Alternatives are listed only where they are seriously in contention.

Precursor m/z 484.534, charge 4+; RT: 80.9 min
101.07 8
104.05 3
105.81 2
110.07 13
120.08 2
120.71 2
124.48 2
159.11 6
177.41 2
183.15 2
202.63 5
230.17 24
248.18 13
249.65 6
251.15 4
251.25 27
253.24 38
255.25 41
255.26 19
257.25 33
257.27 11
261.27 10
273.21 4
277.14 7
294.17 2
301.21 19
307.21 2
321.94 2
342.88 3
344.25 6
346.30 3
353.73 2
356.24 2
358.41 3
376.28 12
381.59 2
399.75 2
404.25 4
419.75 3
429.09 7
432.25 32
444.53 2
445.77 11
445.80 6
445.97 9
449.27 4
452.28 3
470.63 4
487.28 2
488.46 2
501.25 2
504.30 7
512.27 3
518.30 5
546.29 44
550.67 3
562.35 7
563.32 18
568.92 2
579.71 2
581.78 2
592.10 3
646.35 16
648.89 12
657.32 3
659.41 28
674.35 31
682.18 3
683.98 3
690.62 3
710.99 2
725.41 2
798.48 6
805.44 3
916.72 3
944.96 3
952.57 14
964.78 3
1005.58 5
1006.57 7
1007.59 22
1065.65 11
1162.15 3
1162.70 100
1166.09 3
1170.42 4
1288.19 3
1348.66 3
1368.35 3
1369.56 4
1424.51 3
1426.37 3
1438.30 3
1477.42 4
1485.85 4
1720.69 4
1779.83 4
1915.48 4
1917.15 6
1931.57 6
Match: (+229.16)-AMNQVPLHRPWK(+229.16)
ID confidence: very high, 99%
Competing matches: none
Formula: C83[13C]8H145N23[15N]2O19S
Monoisotopic mass: 1934.1078 Da
Cleavages seen: 10 of 11
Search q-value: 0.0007
Cleavage: one end was not made by the enzyme
Peak annotations: 101.07 -> immonium Q | 104.05 -> immonium M | 110.07 -> immonium H | 230.17 -> tag ion | 273.21 -> a1 | 301.21 -> b1 | 376.28 -> y1 | 399.75 -> y4-NH3++ | 404.25 -> a2 | 432.25 -> b2 | 504.30 -> internal PLHR | 518.30 -> a3 | 546.29 -> b3 | 562.35 -> y2 | 646.35 -> a4 | 657.32 -> b4-NH3 | 659.41 -> y3 | 674.35 -> b4 | 798.48 -> y4-NH3 | 952.57 -> y5 | 1065.65 -> y6 | 1162.70 -> y7

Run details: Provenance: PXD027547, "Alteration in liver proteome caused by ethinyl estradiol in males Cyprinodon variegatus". Sample source (organism): Cyprinodon variegatus. Conditions of this sample: run type: fraction series; material: liver; sex: male; TMT mix: 5 ethinyl estradiol 100 ng/L pools and 5 solvent control (DMSO) pools; time: 7 days exposure. Protease: trypsin. Acquired on LTQ Orbitrap Elite.